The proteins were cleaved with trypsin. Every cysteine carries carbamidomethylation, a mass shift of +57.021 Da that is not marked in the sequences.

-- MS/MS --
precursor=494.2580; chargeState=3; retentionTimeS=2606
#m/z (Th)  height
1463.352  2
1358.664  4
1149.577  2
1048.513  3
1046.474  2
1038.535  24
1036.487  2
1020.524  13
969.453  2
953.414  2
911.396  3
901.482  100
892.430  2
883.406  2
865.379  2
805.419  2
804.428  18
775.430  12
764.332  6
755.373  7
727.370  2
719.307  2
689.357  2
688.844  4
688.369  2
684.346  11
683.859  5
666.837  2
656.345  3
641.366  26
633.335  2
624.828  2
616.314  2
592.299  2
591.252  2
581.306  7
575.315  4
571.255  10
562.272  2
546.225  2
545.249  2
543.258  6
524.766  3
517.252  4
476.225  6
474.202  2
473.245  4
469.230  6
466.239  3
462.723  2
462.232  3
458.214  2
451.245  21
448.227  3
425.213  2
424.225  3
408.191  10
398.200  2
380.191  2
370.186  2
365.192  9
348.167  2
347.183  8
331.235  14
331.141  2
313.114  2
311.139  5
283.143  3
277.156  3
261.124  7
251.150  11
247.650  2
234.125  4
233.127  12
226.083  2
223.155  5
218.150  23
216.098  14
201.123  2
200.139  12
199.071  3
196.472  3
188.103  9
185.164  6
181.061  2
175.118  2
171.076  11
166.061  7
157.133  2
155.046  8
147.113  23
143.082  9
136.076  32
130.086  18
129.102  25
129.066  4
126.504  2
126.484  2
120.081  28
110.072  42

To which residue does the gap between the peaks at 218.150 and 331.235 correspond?
The difference is 113.085, which corresponds to leucine or isoleucine (L/I), residue mass 113.084.

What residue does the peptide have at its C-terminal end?
Lysine, symbol K.

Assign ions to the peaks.
- 147.113: y1
- 218.150: y2
- 331.235: y3
- 247.650: y4 2+
- 641.366: y5
- 804.428: y6
- 901.482: y7
- 451.245: y7 2+
- 1038.535: y8
- 633.335: y10 2+
- 683.859: y11 2+
- 216.098: b2
- 129.102: y1-H2O
- 130.086: y1-NH3
- 200.139: y2-H2O
- 201.123: y2-NH3
- 624.828: y10-NH3 2+
- 199.071: b2-NH3
- 313.114: b3-NH3
- 425.213: b4-H2O
- 562.272: b5-H2O
- 969.453: b8-H2O
- 188.103: a2
- 223.155: int IH-CO
- 233.127: int PY-CO
- 251.150: int IH
- 261.124: int PY
- 277.156: int YL
- 283.143: int YF-CO
- 311.139: int YF
- 365.192: int NIH
- 408.191: int PYF
- 424.225: int FYL
- 466.239: int TNIH
- 474.202: int YFY
- 545.249: int HPYF
- 571.255: int PYFY
- 755.373: int PYFYLA
- 110.072: immonium H
- 120.081: immonium F
- 136.076: immonium Y

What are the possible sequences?
#1 NTNIHPYFYLAK	0.99

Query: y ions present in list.
y1, y2, y3, y4, y5, y6, y7, y8, y10 and y11.

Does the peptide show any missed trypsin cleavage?
The peptide contains none.

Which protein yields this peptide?
Oxidoreductase (SMACR_08481, A0A8S8ZJW1), residues 165 to 176.

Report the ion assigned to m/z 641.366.
m/z 641.366 is labelled y5, which refers to the last 5 residues (FYLAK), charge 1+.